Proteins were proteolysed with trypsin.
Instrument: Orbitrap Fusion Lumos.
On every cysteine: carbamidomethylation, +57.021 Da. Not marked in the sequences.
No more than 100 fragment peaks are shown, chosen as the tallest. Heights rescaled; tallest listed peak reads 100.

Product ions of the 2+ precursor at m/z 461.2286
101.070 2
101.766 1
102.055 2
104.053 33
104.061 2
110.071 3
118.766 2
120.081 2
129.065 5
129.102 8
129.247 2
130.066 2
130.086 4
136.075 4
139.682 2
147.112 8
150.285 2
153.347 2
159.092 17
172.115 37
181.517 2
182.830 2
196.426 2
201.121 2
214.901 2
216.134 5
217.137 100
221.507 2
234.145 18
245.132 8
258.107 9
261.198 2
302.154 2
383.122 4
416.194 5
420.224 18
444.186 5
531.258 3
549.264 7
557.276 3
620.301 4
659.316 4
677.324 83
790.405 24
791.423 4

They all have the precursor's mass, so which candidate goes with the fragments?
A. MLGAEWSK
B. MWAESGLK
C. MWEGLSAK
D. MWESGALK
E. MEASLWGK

(A)
Match counts for b and y ions: 9 for A, 2 for B, 2 for C, 2 for D and 2 for E.

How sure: 0.99
Annotation:
217.14: a2
677.32: y6
104.05: imm(M)
790.41: y7
234.15: y2
420.22: y3
159.09: imm(W)
258.11: int GAE
245.13: b2
129.10: y1-H2O
147.11: y1
549.26: y4
129.07: int GA
216.13: y2-H2O
444.19: int GAEW
659.32: y6-H2O
620.30: y5
130.09: y1-NH3
531.26: y4-H2O
302.15: b3
101.07: int GA-CO
102.06: imm(E)